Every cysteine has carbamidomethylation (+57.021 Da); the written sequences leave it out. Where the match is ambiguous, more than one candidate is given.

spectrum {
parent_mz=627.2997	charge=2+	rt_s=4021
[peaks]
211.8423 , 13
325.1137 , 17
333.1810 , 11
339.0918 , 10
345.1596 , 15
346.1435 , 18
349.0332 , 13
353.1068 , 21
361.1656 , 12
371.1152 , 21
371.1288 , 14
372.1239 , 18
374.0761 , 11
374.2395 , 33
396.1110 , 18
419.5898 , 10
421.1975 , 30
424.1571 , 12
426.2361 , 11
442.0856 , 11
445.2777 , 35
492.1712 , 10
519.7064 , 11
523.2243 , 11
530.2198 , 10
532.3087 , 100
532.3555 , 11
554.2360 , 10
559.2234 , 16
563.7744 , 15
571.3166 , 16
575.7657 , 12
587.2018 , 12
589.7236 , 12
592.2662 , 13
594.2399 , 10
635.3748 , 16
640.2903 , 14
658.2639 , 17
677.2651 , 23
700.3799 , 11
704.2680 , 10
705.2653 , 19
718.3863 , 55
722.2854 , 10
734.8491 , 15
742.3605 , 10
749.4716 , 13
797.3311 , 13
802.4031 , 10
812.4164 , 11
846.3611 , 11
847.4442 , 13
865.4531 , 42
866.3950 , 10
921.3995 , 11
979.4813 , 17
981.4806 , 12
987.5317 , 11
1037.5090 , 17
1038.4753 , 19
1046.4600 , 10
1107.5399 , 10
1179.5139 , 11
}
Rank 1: ESGDFWSALGGK (0.90)
Modified residues: none
Molecular formula: C56H80N14O19
Monoisotopic mass: 1252.5724 Da
Matched intensity: 33%
Bond coverage: 6 of 11
Source protein: Scinderin like b (scinlb, A0A8C9Y7U3)
Order not fixed by the main ion series: E1-S2, G3-D4, L9-K12
Annotated peaks:
- b4-H2O, 371.12
- y4, 374.24
- y5, 445.28
- y6, 532.31
- y7-H2O, 700.38
- b6-H2O, 704.27
- y7, 718.39
- b6, 722.29
- y8-H2O, 847.44
- y8, 865.45
- y10, 1037.51

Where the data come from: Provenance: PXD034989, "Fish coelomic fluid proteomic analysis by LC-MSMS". Proteins were subjected to digestion with trypsin. Measured on timsTOF Pro.